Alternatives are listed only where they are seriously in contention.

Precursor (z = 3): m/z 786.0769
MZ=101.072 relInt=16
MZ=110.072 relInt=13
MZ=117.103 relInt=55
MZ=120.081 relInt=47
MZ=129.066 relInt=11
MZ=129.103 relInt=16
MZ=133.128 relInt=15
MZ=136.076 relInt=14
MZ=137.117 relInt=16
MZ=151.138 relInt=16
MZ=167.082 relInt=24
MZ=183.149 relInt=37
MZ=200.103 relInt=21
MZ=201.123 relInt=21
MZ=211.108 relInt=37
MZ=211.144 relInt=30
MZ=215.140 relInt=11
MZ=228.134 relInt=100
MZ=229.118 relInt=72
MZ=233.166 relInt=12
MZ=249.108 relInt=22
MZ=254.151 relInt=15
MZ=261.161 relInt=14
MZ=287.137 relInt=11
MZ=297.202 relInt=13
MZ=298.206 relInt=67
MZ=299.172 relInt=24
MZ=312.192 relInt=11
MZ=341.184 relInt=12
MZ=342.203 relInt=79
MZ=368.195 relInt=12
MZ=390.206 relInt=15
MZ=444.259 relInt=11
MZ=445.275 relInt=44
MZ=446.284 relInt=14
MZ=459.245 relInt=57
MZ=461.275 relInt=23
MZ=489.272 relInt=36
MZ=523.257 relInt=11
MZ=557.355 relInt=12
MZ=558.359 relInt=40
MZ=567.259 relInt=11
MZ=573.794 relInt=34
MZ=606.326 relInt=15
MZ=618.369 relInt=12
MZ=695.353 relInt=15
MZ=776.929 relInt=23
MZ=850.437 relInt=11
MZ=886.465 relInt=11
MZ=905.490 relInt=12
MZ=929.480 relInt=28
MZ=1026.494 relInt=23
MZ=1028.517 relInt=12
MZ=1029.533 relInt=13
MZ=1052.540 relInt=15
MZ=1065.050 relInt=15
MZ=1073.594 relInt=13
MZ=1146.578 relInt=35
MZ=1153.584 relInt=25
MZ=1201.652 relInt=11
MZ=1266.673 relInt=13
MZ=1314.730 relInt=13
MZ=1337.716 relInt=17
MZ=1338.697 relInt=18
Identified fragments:
- 249.108: y2 +TE
- 459.245: y4 +PI
- 1052.540: y10
- 1153.584: y11 +T
- 1266.673: y12 +I
- 1337.716: y13 +A
- 850.437: y16 2+ +NTF
- 929.480: y18 2+ +SA
- 1029.533: y20 2+ +SL
- 1065.050: y21 2+ +A
- 228.134: b2 +VQ
- 299.172: b3 +A
- 211.108: b2-NH3
- 368.195: b4-H2O
- 287.137: internal QAS
- 312.192: internal PIT
- 101.072: Q immonium
- 110.072: H immonium
- 120.081: F immonium
Peptide: VQASLSANTFAITGHAEAKPITE (very likely)
Mods: none
Molecular formula: C103H166N28O35
Calculated monoisotopic mass: 2355.2070 Da
Share of listed intensity explained: 32%
Organism: Homo sapiens
Neutral mass: 2355.209 Da
Order not fixed by the main ion series: V1-Q2, S4-L5, S6-A7, N8-F10, G14-K19, P20-I21, T22-E23

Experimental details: Sampled organism(s): Homo sapiens. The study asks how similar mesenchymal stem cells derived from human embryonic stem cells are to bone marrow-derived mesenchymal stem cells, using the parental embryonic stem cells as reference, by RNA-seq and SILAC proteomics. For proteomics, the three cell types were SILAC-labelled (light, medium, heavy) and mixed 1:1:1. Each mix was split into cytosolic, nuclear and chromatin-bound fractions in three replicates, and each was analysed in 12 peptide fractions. Conditions of this sample: material: cultured cells; method: SILAC triplex (light, medium, heavy), Q Exactive HCD DDA; mixed cell types: embryonic stem cells, embryonic stem cell-derived MSC, bone marrow-derived MSC; extract: cytosolic protein fraction; fraction: 5. Frag. method: HCD.